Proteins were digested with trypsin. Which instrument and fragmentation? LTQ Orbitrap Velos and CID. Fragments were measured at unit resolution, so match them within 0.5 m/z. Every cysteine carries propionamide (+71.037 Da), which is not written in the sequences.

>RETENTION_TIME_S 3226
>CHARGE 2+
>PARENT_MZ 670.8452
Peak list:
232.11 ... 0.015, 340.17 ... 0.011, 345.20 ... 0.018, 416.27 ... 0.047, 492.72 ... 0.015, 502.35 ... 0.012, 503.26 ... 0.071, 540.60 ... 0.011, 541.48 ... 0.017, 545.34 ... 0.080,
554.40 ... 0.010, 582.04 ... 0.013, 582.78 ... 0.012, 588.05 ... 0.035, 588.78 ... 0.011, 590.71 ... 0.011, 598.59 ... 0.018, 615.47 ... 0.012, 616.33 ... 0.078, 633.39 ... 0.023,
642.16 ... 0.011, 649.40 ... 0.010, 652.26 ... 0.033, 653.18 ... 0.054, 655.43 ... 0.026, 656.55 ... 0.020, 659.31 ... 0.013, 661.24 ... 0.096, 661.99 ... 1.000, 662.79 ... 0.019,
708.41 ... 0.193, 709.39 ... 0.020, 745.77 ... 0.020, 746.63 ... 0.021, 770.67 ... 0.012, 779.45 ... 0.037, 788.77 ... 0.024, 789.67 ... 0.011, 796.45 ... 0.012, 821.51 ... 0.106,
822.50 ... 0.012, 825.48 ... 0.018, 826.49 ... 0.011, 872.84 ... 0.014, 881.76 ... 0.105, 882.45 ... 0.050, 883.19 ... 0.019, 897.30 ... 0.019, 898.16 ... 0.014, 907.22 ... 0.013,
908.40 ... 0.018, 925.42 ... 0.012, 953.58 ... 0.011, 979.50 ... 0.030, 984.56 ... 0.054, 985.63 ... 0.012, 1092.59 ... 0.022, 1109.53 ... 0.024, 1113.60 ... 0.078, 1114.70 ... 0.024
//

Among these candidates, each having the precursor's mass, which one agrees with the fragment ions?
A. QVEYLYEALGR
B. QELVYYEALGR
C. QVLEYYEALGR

Best fit: A
Matched ions (b and y): 13 for A, 9 for B and 10 for C.

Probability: 99%
Annotation:
| m/z | ion |
|---|---|
| 416.27 | y4 |
| 545.34 | y5 |
| 708.41 | y6 |
| 821.51 | y7 |
| 984.56 | y8 |
| 1113.60 | y9 |
| 633.39 | b5 |
| 1109.53 | b9 |
| 503.26 | b4-NH3 |
| 616.33 | b5-NH3 |
| 779.45 | b6-NH3 |
| 979.50 | b8-NH3 |
| 1092.59 | b9-NH3 |
| 661.99 | precursor-H2O 2+ |
| 709.39 | y6 iso1 |
| 822.50 | y7 iso1 |
| 985.63 | y8 iso1 |
| 1114.70 | y9 iso1 |